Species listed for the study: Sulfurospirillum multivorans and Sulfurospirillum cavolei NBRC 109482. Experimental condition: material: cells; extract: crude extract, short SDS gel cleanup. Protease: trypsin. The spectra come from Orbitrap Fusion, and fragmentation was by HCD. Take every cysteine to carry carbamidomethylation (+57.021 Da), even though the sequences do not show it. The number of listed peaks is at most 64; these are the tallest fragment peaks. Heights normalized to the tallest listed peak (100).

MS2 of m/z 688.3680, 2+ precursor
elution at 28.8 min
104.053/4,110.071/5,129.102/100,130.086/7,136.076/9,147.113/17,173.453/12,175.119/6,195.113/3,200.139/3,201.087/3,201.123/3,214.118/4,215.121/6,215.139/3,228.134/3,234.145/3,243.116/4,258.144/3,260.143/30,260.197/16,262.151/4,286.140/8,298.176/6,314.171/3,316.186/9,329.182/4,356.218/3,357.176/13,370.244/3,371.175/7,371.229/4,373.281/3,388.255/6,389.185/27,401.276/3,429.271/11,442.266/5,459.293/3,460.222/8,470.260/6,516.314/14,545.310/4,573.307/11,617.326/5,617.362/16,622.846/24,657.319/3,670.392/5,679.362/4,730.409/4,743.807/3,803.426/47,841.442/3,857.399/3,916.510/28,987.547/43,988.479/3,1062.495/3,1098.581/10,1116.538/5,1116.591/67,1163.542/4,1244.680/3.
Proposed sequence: MKEALDATGAQIK, high
Formula: C58H102N16O20S | Calculated monoisotopic mass: 1374.7177 Da | Intensity explained: 78% | Cleavages seen: 11 of 12 | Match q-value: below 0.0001 | Taxon: Sulfurospirillum multivorans | Observed mass: 1374.721 Da | Stretches of unproven order: D6-A7
Identified fragments:
129.102 y1-H2O
1116.591 y11
803.426 y8
987.547 y10
260.143 b2
916.510 y9
389.185 b3
622.846 y12 2+
147.113 y1
260.197 y2
617.362 y6
516.314 y5
573.307 b5
1098.581 y11-H2O
460.222 b4
130.086 y1-NH3
371.175 b3-H2O
388.255 y3
442.266 y4-NH3
670.392 y7-H2O
1116.538 b11
329.182 int. KEA
104.053 immonium M
679.362 precursor-H2O 2+
545.310 a5
243.116 b2-NH3
371.229 y3-NH3
258.144 int. KE
370.244 y3-H2O
459.293 y4
1244.680 y12
988.479 b10
314.171 int. EAL
201.087 int. EA